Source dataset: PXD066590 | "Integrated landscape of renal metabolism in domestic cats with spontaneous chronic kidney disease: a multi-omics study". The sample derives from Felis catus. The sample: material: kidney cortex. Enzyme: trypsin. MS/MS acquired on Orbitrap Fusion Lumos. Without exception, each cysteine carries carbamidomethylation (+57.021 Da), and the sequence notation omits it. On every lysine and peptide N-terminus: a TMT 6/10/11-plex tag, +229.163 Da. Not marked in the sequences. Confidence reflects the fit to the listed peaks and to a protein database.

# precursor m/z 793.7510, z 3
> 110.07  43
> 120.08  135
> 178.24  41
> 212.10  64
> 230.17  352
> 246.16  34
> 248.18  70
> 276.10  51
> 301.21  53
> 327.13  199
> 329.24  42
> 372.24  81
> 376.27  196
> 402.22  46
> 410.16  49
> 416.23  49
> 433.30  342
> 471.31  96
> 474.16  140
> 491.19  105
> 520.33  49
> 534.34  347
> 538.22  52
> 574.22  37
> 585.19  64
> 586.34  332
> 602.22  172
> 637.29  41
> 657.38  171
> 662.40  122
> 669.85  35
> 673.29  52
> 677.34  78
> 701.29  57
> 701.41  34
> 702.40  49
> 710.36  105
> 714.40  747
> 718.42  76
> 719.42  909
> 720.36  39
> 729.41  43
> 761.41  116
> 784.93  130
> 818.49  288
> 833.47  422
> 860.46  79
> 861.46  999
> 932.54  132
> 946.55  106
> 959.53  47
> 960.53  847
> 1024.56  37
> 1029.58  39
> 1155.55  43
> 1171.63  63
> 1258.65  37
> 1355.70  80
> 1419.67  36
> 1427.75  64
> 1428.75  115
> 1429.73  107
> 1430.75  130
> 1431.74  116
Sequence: AAVDAGFVPNDM(ox)QVGQTGK (0.99)
Modified residues: oxidation on M12 | Calculated monoisotopic mass: 2378.2306 Da | Precursor error: +0.2 ppm | Explained intensity: 79% | Backbone bonds with an ion: 16 of 18 | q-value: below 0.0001 | Organism: Felis catus | Order taken from the database: P9-N10, D11-M12
Peak annotations:
| m/z | ion |
|---|---|
| 120.08 | Imm-F |
| 212.10 | internal-PN |
| 230.17 | tag ion |
| 276.10 | internal-M(ox)Q |
| 301.21 | b1 |
| 327.13 | internal-PND |
| 372.24 | b2 |
| 376.27 | y1 |
| 433.30 | y2 |
| 471.31 | b3 |
| 474.16 | internal-PNDM(ox) |
| 534.34 | y3 |
| 586.34 | b4 |
| 602.22 | internal-PNDM(ox)Q |
| 657.38 | b5 |
| 662.40 | y4 |
| 701.29 | internal-PNDM(ox)QV |
| 701.41 | y5-H2O |
| 702.40 | y5-NH3 |
| 710.36 | y11++ |
| 714.40 | b6 |
| 719.42 | y5 |
| 818.49 | y6 |
| 833.47 | a7 |
| 861.46 | b7 |
| 932.54 | a8 |
| 946.55 | y7 |
| 960.53 | b8 |
| 1029.58 | y8-CH4SO |
| 1171.63 | b10 |
| 1258.65 | y10-CH4SO |
| 1355.70 | y11-CH4SO |